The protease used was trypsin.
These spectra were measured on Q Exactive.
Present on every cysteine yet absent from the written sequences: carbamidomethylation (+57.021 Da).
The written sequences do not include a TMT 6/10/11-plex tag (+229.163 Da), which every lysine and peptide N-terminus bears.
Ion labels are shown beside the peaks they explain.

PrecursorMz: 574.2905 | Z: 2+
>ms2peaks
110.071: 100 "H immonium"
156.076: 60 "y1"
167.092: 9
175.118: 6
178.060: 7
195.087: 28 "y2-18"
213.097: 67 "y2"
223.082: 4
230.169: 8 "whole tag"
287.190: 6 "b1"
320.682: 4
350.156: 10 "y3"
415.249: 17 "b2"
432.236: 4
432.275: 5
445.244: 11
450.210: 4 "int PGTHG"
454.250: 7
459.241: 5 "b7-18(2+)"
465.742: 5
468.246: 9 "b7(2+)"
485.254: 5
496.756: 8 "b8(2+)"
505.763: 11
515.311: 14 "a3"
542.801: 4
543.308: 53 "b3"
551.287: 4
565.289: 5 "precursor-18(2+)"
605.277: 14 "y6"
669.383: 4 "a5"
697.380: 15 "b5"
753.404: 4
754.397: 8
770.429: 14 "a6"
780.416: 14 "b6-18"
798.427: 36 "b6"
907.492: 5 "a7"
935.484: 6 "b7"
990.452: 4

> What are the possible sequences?
GQQPGTHGH (90%)

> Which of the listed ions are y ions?
y1, y2, y3 and y6.

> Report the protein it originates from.
Protein DD3-3 (NEMVEDRAFT_v1g239646, A7RNS1), residues 479 to 487.